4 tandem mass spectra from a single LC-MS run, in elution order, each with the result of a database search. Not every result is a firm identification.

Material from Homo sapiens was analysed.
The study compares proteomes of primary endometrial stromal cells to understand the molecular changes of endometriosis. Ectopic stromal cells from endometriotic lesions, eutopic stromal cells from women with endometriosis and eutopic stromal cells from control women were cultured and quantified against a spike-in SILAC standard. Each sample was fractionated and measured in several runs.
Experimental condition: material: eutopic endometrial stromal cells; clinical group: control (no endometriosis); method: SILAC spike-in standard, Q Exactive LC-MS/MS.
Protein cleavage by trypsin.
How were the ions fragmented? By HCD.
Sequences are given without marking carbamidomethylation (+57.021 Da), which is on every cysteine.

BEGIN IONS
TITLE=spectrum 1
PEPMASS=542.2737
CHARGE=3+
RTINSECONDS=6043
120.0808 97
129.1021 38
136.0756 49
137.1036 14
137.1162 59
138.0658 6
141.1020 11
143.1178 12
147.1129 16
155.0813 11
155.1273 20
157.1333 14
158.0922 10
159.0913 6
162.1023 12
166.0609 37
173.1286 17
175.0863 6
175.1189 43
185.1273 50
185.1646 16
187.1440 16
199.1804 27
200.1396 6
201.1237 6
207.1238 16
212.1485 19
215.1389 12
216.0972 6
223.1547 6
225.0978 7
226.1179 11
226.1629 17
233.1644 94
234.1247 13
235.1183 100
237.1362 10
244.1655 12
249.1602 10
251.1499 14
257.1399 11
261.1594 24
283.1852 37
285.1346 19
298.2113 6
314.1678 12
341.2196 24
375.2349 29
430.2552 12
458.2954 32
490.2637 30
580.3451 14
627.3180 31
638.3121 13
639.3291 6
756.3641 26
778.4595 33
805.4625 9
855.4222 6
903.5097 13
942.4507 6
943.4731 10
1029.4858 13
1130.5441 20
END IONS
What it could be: {"PHFITSSVEHDSIR": 0.99}
Peaks accounted for:
m/z 175.1189: y(1)
m/z 375.2349: y(3)
m/z 490.2637: y(4)
m/z 627.3180: y(5)
m/z 314.1678: y(5)++
m/z 756.3641: y(6)
m/z 855.4222: y(7)
m/z 942.4507: y(8)
m/z 1029.4858: y(9)
m/z 1130.5441: y(10)
m/z 235.1183: b(2)
m/z 158.0922: y(1)-NH3
m/z 207.1238: a(2)
m/z 120.0808: immonium F

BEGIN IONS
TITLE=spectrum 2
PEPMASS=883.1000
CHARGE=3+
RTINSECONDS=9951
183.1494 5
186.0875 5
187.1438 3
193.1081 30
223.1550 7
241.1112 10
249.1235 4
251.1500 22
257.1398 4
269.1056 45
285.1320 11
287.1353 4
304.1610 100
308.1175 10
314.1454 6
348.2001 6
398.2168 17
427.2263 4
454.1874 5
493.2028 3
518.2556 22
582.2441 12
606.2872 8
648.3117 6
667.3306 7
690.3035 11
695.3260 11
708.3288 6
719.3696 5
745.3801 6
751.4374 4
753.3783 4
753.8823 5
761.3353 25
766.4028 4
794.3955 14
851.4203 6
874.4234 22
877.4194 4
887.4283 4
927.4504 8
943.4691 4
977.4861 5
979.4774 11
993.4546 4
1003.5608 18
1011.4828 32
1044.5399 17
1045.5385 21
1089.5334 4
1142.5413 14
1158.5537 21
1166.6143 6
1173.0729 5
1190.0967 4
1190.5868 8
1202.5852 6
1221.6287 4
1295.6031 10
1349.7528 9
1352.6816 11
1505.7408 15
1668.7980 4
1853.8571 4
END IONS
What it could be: {"HMGQQLVGQYPIHFHLAGDVDER": 0.99}
Peaks accounted for:
m/z 304.1610: y(2)
m/z 518.2556: y(4)
m/z 690.3035: y(6)
m/z 761.3353: y(7)
m/z 874.4234: y(8)
m/z 1011.4828: y(9)
m/z 1158.5537: y(10)
m/z 1295.6031: y(11)
m/z 648.3117: y(11)++
m/z 1505.7408: y(13)
m/z 753.3783: y(13)++
m/z 1668.7980: y(14)
m/z 927.4504: y(16)++
m/z 1190.0967: y(21)++
m/z 269.1056: b(2)
m/z 454.1874: b(4)
m/z 582.2441: b(5)
m/z 695.3260: b(6)
m/z 794.3955: b(7)
m/z 851.4203: b(8)
m/z 979.4774: b(9)
m/z 1142.5413: b(10)
m/z 1352.6816: b(12)
m/z 745.3801: b(13)++
m/z 887.4283: b(15)++
m/z 287.1353: y(2)-NH3
m/z 308.1175: b(3)-H2O
m/z 241.1112: a(2)
m/z 667.3306: a(6)
m/z 766.4028: a(7)
m/z 877.4194: p-NH3+++
m/z 186.0875: int. GQ
m/z 223.1550: int. IH-CO
m/z 251.1500: int. IH
m/z 257.1398: int. HF-CO
m/z 285.1320: int. HF
m/z 314.1454: int. GQQ
m/z 348.2001: int. PIH
m/z 398.2168: int. IHF
m/z 427.2263: int. GQQL
m/z 753.8823: y(13)++ 13C

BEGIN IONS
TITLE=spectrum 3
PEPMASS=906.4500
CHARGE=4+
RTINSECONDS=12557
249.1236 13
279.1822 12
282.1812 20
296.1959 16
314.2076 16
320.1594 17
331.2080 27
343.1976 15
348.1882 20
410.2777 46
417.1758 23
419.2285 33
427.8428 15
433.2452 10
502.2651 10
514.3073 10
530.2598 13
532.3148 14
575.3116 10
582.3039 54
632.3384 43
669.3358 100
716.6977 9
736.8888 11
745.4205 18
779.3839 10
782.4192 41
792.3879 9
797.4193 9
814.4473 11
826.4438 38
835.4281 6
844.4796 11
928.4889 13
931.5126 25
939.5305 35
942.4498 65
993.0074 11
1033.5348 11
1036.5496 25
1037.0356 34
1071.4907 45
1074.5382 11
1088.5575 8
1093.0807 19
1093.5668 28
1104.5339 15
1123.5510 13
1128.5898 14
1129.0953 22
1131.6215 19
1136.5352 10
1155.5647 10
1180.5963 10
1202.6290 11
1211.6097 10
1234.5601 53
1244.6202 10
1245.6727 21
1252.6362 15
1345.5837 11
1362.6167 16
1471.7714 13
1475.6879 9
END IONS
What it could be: {"KPALPFGDLPM(ox)GYQHLHTQLQYECISPFYR": 0.90}
Peaks accounted for:
m/z 582.3039: y(4)
m/z 669.3358: y(5)
m/z 782.4192: y(6)
m/z 942.4498: y(7)
m/z 1071.4907: y(8)
m/z 1234.5601: y(9)
m/z 1362.6167: y(10)
m/z 1475.6879: y(11)
m/z 410.2777: b(4)
m/z 826.4438: b(8)
m/z 939.5305: b(9)
m/z 1074.5382: b(19)++
m/z 716.6977: b(19)+++
m/z 1345.5837: y(10)-NH3
m/z 279.1822: b(3)-H2O
m/z 282.1812: int. PAL
m/z 343.1976: int. TQL
m/z 417.1758: int. PFGD
m/z 530.2598: int. PFGDL

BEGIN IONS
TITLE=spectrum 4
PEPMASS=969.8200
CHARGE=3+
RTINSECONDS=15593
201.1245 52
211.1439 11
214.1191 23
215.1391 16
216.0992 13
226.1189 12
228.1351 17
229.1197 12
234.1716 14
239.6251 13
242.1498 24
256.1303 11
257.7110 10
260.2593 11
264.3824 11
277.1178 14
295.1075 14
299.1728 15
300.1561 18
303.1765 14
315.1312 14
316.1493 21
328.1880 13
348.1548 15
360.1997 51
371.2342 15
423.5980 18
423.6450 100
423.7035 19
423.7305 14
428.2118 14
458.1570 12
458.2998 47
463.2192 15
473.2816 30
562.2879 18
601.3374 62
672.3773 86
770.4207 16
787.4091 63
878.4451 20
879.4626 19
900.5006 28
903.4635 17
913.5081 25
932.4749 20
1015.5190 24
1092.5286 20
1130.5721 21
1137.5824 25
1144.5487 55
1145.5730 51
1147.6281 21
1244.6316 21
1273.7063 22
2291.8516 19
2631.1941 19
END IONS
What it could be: {"VAEFFQGVDVIVNASSVEDIDAGAIGQR as its M+1 isotope": 0.45, "VAEFFQGVDVIVN(deam)ASSVEDIDAGAIGQR": 0.45}
A deamidated peptide is hard to tell from a heavier isotope of the unmodified one.
Peaks accounted for under the best match:
m/z 303.1765: y(2)
m/z 360.1997: y(3)
m/z 473.2816: y(4)
m/z 601.3374: y(6)
m/z 672.3773: y(7)
m/z 787.4091: y(8)
m/z 900.5006: y(9)
m/z 1015.5190: y(10)
m/z 1144.5487: y(11)
m/z 300.1561: b(3)
m/z 878.4451: b(8)
m/z 1092.5286: b(10)
m/z 242.1498: int. GAI
m/z 299.1728: int. IGQ
m/z 315.1312: int. DAGA
m/z 316.1493: int. SVE
m/z 328.1880: int. DVI
m/z 348.1548: int. AEF